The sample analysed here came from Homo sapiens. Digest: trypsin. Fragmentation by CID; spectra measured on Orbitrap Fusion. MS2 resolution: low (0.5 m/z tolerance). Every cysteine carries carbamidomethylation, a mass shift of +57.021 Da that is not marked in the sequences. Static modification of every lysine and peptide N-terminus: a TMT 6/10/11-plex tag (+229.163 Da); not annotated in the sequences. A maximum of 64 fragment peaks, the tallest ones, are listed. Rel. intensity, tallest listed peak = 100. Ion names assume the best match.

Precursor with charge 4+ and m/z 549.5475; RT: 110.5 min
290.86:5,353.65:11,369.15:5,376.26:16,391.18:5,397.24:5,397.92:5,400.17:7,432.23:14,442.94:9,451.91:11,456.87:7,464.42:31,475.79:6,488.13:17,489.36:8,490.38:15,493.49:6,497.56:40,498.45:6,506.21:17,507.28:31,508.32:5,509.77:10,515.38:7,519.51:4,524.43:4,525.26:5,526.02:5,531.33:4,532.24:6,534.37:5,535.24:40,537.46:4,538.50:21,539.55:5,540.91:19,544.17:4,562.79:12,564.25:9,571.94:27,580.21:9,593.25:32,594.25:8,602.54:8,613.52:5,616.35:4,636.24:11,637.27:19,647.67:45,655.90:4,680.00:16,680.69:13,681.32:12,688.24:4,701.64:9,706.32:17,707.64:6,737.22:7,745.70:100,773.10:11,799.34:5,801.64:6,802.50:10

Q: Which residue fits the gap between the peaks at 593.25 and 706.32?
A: The gap is 113.07, which matches leucine or isoleucine (L/I), residue mass 113.08.

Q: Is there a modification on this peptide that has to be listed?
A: No, none to report.

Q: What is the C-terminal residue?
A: Arginine, written R.

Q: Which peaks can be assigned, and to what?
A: 391.18 y3, 506.21 y4, 593.25 y5, 706.32 y6, 353.65 y6++, 451.91 y8++, 616.35 y11++, 647.67 b9++, 464.42 b10+++, 745.70 b11++, 497.56 b11+++, 602.54 b14+++, 488.13 y4-H2O, 535.24 y14+++ or b12+++, 594.25 y5 iso1

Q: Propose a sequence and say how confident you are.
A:
  LLHSFHSELPVLSDSER (0.99)

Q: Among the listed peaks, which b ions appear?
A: b9, b10, b11 and b14.

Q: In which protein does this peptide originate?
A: Nuclear pore complex protein Nup88 (NUP88, Q99567), residues 643 to 659.

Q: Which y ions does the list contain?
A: y3, y4, y5, y6, y8 and y11.

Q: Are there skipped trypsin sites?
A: Count: 0.